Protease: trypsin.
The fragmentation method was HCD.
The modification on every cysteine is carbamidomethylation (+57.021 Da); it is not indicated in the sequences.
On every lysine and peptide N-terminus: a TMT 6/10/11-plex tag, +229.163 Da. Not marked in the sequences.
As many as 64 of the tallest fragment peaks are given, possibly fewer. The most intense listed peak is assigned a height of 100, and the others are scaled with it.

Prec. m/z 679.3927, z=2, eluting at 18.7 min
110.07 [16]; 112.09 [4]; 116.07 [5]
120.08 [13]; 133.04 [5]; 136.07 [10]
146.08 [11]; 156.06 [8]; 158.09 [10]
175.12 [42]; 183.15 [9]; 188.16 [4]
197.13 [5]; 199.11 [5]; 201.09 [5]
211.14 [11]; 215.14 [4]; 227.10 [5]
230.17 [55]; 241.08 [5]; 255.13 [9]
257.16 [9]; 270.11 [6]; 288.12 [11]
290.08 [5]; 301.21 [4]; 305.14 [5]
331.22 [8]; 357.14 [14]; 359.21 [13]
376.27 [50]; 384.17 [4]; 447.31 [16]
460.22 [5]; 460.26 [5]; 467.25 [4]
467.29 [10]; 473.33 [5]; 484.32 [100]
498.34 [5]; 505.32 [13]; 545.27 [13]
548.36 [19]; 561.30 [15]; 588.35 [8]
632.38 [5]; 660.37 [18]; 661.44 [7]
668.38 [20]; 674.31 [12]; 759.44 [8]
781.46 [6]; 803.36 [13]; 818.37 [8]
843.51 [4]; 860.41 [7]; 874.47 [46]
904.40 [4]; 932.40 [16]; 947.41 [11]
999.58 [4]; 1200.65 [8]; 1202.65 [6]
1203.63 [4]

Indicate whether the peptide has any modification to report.
Nope.

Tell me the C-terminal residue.
R, that is, arginine.

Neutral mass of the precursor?
Using (m/z − 1.00728) × 2, the mass is 1356.771 Da.

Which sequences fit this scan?
ETTVVDPLVR
Est. probability: 0.99

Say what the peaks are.
y1 175.12, y4 484.32, y9 999.58, b1 359.21, b2 460.26, b3 561.30, b4 660.37, b5 759.44, b6 874.47, y1-NH3 158.09, y2-NH3 257.16, y4-NH3 467.29, a1 331.22, a4 632.38, imm R-NH3 112.09, cleaved tag 230.17

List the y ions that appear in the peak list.
y1, y4 and y9.